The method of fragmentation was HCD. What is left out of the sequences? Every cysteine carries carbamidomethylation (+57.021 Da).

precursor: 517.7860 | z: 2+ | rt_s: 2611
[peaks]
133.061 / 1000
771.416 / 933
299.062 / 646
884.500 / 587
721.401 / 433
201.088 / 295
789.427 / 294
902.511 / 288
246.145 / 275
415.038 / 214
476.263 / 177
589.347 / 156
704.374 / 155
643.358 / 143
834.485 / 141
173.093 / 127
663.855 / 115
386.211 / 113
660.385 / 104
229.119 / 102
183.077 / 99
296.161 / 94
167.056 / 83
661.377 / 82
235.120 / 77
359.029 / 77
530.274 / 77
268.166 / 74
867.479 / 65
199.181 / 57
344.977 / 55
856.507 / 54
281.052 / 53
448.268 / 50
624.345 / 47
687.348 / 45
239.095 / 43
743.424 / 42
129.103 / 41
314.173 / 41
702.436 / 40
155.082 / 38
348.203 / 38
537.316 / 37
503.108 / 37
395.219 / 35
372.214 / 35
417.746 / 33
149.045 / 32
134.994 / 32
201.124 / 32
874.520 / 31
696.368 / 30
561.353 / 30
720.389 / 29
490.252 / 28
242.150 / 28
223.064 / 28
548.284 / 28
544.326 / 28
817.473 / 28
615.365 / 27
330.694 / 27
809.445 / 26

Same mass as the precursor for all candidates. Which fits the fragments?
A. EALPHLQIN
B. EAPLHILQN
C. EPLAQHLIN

A

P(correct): 99%
Fragment assignments: 133.061 is y1, 246.145 is y2, 624.345 is y5, 721.401 is y6, 834.485 is y7, 417.746 is y7²⁺, 201.088 is b2, 314.173 is b3, 548.284 is b5, 789.427 is b7, 395.219 is b7²⁺, 902.511 is b8, 229.119 is y2-NH3, 704.374 is y6-NH3, 183.077 is b2-H2O, 296.161 is b3-H2O, 530.274 is b5-H2O, 643.358 is b6-H2O, 771.416 is b7-H2O, 386.211 is b7-H2O²⁺, 884.500 is b8-H2O, 173.093 is a2, 874.520 is a8, 235.120 is int(PH), 242.150 is int(LQ), 348.203 is int(LPH), 476.263 is int(PHLQ), 589.347 is int(PHLQI)